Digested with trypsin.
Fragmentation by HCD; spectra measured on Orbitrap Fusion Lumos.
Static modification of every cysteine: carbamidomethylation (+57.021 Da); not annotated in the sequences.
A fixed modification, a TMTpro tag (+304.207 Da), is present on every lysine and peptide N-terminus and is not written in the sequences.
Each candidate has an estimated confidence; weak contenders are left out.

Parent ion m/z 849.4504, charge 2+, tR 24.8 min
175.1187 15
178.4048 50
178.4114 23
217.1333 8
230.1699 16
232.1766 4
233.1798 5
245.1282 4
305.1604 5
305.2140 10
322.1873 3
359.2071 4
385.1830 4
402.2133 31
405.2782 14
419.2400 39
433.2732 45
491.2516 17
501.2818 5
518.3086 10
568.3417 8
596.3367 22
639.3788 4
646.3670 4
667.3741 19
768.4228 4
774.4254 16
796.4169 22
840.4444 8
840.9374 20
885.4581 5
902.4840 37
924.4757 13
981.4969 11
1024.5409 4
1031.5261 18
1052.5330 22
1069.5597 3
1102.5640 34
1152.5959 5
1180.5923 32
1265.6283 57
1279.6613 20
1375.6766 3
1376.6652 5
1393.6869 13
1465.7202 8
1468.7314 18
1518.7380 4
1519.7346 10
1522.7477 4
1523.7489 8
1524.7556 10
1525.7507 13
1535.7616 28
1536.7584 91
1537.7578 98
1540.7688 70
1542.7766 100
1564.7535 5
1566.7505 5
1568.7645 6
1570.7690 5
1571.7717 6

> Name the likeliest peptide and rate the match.
- QYAEQGAQVPFR | 0.99

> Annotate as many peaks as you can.
175.1187 -> y1, 322.1873 -> y2, 419.2400 -> y3, 518.3086 -> y4, 646.3670 -> y5, 359.2071 -> y6^2, 774.4254 -> y7, 902.4840 -> y8, 1031.5261 -> y9, 1102.5640 -> y10, 1265.6283 -> y11, 433.2732 -> b1, 596.3367 -> b2, 667.3741 -> b3, 796.4169 -> b4, 924.4757 -> b5, 981.4969 -> b6, 1052.5330 -> b7, 1180.5923 -> b8, 1279.6613 -> b9, 305.1604 -> y2-17, 402.2133 -> y3-17, 501.2818 -> y4-17, 885.4581 -> y8-17, 405.2782 -> a1, 568.3417 -> a2, 639.3788 -> a3, 768.4228 -> a4, 1024.5409 -> a7, 1152.5959 -> a8, 840.4444 -> p-18^2, 840.9374 -> p-17^2, 217.1333 -> int. PF-28, 245.1282 -> int. PF, 385.1830 -> int. QGAQ, 305.2140 -> tag ion

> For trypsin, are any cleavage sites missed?
Count: 0.

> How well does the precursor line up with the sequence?
m/z (calc) = 849.4502; error = +0.3 ppm.